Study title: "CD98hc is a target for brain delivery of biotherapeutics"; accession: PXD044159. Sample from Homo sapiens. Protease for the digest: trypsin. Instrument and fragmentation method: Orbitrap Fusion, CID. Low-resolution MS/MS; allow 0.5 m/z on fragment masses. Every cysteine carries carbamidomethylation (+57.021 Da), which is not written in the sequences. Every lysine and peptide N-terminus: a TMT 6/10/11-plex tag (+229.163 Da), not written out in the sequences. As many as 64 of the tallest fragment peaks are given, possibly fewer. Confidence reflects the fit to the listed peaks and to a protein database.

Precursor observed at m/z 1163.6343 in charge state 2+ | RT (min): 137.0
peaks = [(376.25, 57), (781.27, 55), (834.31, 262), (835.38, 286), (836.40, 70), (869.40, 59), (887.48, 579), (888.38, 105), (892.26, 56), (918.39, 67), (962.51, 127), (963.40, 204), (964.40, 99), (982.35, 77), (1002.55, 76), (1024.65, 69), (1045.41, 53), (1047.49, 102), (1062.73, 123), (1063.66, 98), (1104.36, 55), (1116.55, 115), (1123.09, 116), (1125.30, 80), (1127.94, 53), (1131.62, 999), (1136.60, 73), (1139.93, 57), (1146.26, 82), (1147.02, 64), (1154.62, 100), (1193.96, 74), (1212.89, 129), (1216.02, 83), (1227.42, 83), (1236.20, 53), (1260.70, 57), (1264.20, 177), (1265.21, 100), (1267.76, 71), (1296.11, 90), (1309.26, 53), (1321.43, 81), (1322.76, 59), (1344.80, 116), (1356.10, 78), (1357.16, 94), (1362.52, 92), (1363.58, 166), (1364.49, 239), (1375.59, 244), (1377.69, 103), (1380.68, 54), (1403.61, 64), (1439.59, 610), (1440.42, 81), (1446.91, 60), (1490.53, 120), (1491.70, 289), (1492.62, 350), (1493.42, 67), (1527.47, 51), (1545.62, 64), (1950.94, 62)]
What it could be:
- ILYM[Oxidation]TDEVNDPSLTIK (0.90)
Modifications: oxidation on M4
Chemical formula: C98[13C]8H174N20[15N]2O33S
Calculated monoisotopic mass: 2325.2543 Da
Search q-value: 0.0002
Protein: Cytochrome c oxidase subunit 2 (MT-CO2, P00403)
Residues: 83-98
Species: Homo sapiens
Precursor neutral mass: 2325.254 Da
Stretches of unproven order: I1-D6, E7-V8, P11-I15
Fragment annotation:
ion	m/z
y1	376.25
y6	887.48
y7	1002.55
y8	1116.55
y10	1344.80
b6	982.35
b10	1439.59
b15	1950.94
y6-H2O	869.40
p-H2O^2	1154.62
y6+i	888.38
b10+i	1440.42